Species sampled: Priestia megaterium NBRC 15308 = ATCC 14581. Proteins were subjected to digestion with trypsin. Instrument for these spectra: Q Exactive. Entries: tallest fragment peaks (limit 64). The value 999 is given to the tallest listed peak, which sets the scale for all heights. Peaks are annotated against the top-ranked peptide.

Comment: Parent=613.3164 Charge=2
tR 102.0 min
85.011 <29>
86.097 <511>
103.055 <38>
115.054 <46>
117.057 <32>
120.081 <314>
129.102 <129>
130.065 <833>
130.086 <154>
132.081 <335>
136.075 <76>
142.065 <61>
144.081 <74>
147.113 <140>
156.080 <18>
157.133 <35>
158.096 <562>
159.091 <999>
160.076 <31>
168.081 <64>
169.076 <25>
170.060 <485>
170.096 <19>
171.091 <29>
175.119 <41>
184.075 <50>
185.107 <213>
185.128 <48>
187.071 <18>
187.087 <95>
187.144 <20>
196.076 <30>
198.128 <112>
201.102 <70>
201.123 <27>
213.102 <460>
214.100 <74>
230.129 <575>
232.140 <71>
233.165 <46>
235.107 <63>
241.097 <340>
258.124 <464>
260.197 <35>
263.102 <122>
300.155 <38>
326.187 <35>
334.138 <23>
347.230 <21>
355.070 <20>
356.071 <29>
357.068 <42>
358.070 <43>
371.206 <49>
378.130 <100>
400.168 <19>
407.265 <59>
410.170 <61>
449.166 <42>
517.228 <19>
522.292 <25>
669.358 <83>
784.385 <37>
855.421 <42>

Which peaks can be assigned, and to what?
mz,ion
147.113,y1 +K
260.197,y2 +I
407.265,y3 +F
522.292,y4 +D
669.358,y5 +F
784.385,y6 +D
855.421,y7 +A
258.124,b2 +WA
371.206,b3 +L
129.102,y1-H2O
130.086,y1-NH3
230.129,a2
300.155,internal LAD
334.138,internal ADF
378.130,internal DFD
410.170,internal FDF
449.166,internal ADFD
86.097,immonium L/I
120.081,immonium F
159.091,immonium W

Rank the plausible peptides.
WALADFDFIK [0.99]

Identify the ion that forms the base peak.
m/z 159.091 corresponds to immonium W, i.e. the immonium ion of tryptophan.

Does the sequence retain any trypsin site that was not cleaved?
No, none.